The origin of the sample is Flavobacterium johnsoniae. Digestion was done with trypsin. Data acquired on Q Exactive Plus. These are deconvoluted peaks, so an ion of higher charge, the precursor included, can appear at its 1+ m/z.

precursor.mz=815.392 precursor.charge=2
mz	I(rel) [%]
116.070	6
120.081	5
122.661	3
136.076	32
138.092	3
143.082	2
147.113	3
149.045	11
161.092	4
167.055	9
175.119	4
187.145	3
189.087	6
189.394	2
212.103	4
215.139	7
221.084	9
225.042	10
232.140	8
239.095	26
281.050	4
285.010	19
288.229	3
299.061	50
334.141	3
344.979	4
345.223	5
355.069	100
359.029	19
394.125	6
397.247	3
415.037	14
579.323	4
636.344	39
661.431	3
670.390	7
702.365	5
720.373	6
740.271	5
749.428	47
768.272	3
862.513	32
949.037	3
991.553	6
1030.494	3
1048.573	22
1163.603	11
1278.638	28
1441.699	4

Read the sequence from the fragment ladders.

Precursor neutral mass is 1628.769 Da (m/z 815.392, charge state 2+).

Stepping through the y ions from the C-terminus, beginning from water plus a proton (19.018):
y1 175.119: +156.101 = R
y2 232.140: +57.021 = G
y3 345.223: +113.083 = L/I
y5 579.323: +234.100 = a gap that fits A + Y, or F + S, or H + P (order open)
y6 636.344: +57.021 = G
y7 749.428: +113.084 = L/I
y8 862.513: +113.085 = L/I
y9 991.553: +129.040 = E
y10 1048.573: +57.020 = G
y11 1163.603: +115.030 = D
y12 1278.638: +115.035 = D
y13 1441.699: +163.061 = Y
The whole peptide (MH+) lies 188.08 above the last y ion, matching a gap that fits G + M, or S + T (order open)

b ladder, starting at 1.007 for a proton, read from the N-terminus:
b2 189.087: +188.080 = a gap that fits G + M, or S + T (order open)
b? 768.272: +579.185 = a gap of unknown composition

What the steps support is [188.080]YDDGELLG[234.100]LGR; they leave the rest open. Any L could be I.

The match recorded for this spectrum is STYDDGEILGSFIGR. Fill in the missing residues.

188.080: ST, 188.080 by calculation
234.100: SF, 234.100 by calculation
Its calculated mass is 1628.768 Da, and the precursor gives 1628.769.

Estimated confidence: 99%
Fragment ions:
- 175.119: y1
- 232.140: y2
- 345.223: y3
- 579.323: y5
- 636.344: y6
- 749.428: y7
- 862.513: y8
- 991.553: y9
- 1048.573: y10
- 1163.603: y11
- 1278.638: y12
- 1441.699: y13
- 189.087: b2
- 768.272: b7
- 334.141: b3-H2O
- 161.092: a2
- 740.271: a7
- 394.125: int YDD
- 120.081: imm. F
- 136.076: imm. Y